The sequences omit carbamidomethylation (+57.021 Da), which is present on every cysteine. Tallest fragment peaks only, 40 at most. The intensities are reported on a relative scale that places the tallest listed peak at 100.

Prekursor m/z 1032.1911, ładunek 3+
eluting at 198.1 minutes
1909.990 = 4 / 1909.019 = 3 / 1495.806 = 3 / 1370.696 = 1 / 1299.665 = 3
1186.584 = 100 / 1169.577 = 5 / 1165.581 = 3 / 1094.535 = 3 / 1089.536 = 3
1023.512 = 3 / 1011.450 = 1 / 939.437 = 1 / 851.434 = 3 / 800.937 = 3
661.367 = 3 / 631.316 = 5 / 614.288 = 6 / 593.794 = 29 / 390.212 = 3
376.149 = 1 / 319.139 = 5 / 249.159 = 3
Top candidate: FGNVNVAATAKPYDYLAIPGQNEWNLTK
Estimated confidence: good
Mods: none; Formula: C142H212N36O42; Calculated mass: 3093.5560 Da; Error: -1.5 ppm; Share of listed intensity explained: 82%; Bonds covered: 7 of 27; Organism: Pseudomonas putida; Neutral mass: 3093.551 Da; Residues whose order the peaks leave open: F1-N3, V4-V6, A7-L16, G20-E23, W24-K28
Fragment assignments: 661.367 [y(5)+], 1089.536 [y(9)+], 1186.584 [y(10)+], 593.794 [y(10)++], 1299.665 [y(11)+], 1370.696 [y(12)+], 319.139 [b(3)+], 631.316 [b(6)+], 614.288 [b(6)-NH3+], 1023.512 [b(20)-NH3++], 376.149 [internal PYD]

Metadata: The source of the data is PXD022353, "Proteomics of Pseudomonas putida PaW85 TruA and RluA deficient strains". The origin of the sample is Pseudomonas putida KT2440. Conditions of this sample: strain: PaW85 (KT2440 isogenic); material: whole cells; genotype: wild type; medium: M9 glucose + casamino acids; time: mid-log phase. The enzyme used for digestion was trypsin. Instrument | LTQ Orbitrap XL.